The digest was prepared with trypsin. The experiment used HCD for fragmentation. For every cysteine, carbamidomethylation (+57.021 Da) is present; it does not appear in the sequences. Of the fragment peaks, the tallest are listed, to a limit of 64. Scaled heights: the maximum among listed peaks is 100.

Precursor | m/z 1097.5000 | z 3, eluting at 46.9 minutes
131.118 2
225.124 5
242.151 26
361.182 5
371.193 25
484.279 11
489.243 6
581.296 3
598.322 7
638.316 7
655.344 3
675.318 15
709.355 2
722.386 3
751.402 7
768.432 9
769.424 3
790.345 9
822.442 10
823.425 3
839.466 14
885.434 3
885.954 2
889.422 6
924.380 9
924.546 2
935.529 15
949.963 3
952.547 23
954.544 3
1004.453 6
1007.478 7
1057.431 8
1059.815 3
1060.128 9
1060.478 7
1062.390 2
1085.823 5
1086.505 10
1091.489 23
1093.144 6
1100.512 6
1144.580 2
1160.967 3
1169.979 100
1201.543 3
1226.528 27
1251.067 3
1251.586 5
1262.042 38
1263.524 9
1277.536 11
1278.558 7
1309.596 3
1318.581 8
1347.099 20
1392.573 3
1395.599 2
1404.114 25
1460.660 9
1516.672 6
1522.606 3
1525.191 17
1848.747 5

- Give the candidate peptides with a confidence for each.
  IQELNGLALPQHEPNDEDGESDVDWQGER
Probability correct: 99%
Other candidates: none

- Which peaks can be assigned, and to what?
  361.182 = y3, 489.243 = y4, 675.318 = y5, 790.345 = y6, 889.422 = y7, 1004.453 = y8, 1091.489 = y9, 1277.536 = y11, 1392.573 = y12, 924.380 = y16^2+, 1057.431 = y18^2+, 1169.979 = y20^2+, 1226.528 = y21^2+, 1262.042 = y22^2+, 1318.581 = y23^2+, 1347.099 = y24^2+, 1404.114 = y25^2+, 1460.660 = y26^2+, 1525.191 = y27^2+, 242.151 = b2, 371.193 = b3, 484.279 = b4, 598.322 = b5, 655.344 = b6, 768.432 = b7, 839.466 = b8, 952.547 = b9, 722.386 = b13^2+, 885.434 = b16^2+, 949.963 = b17^2+, 1007.478 = b18^2+, 1100.512 = b20^2+, 1201.543 = b22^2+, 1251.067 = b23^2+, 1160.967 = y20-18^2+, 1309.596 = y23-18^2+, 1395.599 = y25-17^2+, 1516.672 = y27-17^2+, 225.124 = b2-17, 581.296 = b5-17, 638.316 = b6-17, 751.402 = b7-17, 822.442 = b8-17, 935.529 = b9-17

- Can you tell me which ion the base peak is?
  m/z 1169.979 is y20^2+: the last 20 residues (PQHEPNDEDGESDVDWQGER), charge 2+.

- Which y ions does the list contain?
  y3, y4, y5, y6, y7, y8, y9, y11, y12, y16, y18, y20, y21, y22, y23, y24, y25, y26 and y27.

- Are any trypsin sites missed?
  None were missed.